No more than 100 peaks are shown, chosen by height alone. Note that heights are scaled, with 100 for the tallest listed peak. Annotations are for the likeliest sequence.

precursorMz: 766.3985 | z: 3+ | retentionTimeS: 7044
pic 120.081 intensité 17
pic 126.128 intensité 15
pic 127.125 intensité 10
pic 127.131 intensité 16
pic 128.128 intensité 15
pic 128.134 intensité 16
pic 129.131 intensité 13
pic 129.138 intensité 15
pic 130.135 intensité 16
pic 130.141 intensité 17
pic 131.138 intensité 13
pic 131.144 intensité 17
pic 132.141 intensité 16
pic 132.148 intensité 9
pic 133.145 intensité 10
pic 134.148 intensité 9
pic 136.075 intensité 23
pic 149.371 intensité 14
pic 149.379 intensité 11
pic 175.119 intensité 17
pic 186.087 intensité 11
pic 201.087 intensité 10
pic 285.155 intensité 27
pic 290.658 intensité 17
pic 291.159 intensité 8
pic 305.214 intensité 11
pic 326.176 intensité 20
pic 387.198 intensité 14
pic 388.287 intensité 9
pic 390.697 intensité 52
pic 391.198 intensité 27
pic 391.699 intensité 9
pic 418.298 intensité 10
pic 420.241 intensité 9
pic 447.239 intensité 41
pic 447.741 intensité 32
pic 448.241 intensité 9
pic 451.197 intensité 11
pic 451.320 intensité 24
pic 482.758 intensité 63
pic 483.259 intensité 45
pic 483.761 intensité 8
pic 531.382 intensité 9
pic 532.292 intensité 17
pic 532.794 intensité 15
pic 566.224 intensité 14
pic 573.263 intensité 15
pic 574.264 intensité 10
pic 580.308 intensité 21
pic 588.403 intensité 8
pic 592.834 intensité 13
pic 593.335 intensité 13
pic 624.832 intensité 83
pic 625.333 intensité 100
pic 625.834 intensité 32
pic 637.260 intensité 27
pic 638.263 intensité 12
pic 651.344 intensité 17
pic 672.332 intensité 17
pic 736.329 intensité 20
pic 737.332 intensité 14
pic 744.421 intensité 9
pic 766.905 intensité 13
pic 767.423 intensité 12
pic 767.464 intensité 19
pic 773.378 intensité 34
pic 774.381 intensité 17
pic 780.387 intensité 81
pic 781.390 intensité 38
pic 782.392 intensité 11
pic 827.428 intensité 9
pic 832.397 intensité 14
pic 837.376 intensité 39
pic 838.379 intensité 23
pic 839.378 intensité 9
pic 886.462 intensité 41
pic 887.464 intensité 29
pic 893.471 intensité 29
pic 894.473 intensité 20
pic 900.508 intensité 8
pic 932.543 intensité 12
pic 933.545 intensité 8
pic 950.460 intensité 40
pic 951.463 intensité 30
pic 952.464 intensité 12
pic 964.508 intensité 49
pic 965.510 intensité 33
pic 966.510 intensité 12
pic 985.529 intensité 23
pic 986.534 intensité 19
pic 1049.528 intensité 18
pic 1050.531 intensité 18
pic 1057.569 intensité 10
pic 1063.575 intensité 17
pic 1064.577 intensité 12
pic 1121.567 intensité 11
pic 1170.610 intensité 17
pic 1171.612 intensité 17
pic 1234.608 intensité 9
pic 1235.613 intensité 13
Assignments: 175.119 (y1 +R) | 451.197 (y3 +M(ox)E) | 566.224 (y4 +D) | 637.260 (y5 +A) | 736.329 (y6 +V) | 837.376 (y7 +T) | 950.460 (y8 +L) | 1049.528 (y9 +V) | 1234.608 (y11 +NA) | 580.308 (b2 +(tmtpro)-QM(ox)) | 651.344 (b3 +A) | 780.387 (b4 +E) | 893.471 (b5 +I) | 964.508 (b6 +A) | 1063.575 (b7 +V) | 387.198 (y3-CH4SO) | 573.263 (y5-CH4SO) | 672.332 (y6-CH4SO) | 773.378 (y7-CH4SO) | 886.462 (y8-CH4SO) | 985.529 (y9-CH4SO) | 1170.610 (y11-CH4SO) | 900.508 (b6-CH4SO) | 285.155 (int AVN) | 305.214 (tag ion) | 126.128 (tag reporter) | 127.125 (tag reporter) | 127.131 (tag reporter) | 128.128 (tag reporter) | 128.134 (tag reporter) | 129.131 (tag reporter) | 129.138 (tag reporter) | 130.135 (tag reporter) | 130.141 (tag reporter) | 131.138 (tag reporter) | 131.144 (tag reporter) | 132.141 (tag reporter) | 132.148 (tag reporter) | 133.145 (tag reporter) | 134.148 (tag reporter) | 574.264 (y5-CH4SO isotope) | 638.263 (y5 isotope) | 737.332 (y6 isotope) | 774.381 (y7-CH4SO isotope) | 781.390 (b4 isotope) | 782.392 (b4 2nd isotope) | 838.379 (y7 isotope) | 839.378 (y7 2nd isotope) | 887.464 (y8-CH4SO isotope) | 894.473 (b5 isotope) | 951.463 (y8 isotope) | 952.464 (y8 2nd isotope) | 965.510 (b6 isotope) | 966.510 (b6 2nd isotope) | 986.534 (y9-CH4SO isotope) | 1050.531 (y9 isotope) | 1064.577 (b7 isotope) | 1171.612 (y11-CH4SO isotope) | 1235.613 (y11 isotope)
ID: (tmtpro)-QM(ox)AEIAVNAVLTVADM(ox)ER 0.99
Elemental formula: C90[13C]7H166N24[15N]2O33S2; Mass error: +0.4 ppm; Bond coverage: 14 of 17; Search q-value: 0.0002; Protein's organism: Homo sapiens; Order not shown by the fragments: Q1-M2, N8-A9, M16-E17

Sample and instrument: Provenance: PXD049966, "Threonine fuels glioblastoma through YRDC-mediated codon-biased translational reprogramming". Species: Homo sapiens. Experimental condition: strain: GSC456; material: glioblastoma stem cells; health: glioblastoma; fraction: 04. The protein sample was treated with trypsin for digestion. Instrument used: Orbitrap Fusion Lumos. Fragmentation used: HCD.